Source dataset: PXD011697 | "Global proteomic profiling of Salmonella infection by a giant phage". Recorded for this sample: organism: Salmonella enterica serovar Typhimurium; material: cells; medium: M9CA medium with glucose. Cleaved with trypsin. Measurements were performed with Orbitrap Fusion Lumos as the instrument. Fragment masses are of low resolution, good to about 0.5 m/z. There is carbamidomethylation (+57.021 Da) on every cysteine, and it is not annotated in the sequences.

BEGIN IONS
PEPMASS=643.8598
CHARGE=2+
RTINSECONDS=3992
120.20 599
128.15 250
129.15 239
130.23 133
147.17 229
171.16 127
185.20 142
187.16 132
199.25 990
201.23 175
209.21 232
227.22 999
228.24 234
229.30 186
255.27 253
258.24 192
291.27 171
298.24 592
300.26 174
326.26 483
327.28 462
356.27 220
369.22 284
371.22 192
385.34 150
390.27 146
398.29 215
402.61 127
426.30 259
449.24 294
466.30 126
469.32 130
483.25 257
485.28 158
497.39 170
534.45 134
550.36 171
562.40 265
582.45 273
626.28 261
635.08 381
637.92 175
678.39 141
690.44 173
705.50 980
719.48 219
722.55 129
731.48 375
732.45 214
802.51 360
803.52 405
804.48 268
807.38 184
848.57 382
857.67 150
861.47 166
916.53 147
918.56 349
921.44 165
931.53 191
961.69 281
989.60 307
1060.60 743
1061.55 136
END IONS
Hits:
- (ac)-IAAANVPAFVSGK, probability 0.65
Neutral mass: 1285.705 Da
Identified fragments: Imm-F = 120.20 | a(1) = 128.15 | y(1) = 147.17 | y(2)-NH3 = 187.16 | a(2) = 199.25 | b(2)-H2O = 209.21 | b(2) = 227.22 | y(3) = 291.27 | b(3) = 298.24 | b(4) = 369.22 | y(4) = 390.27 | b(5)-NH3 = 466.30 | b(5) = 483.25 | b(6) = 582.45 | precursor-H2O 2+ = 635.08 | y(7) = 705.50 | y(8) = 804.48 | y(9) = 918.56 | y(10) = 989.60 | y(11) = 1060.60 | y(11) M+1 = 1061.55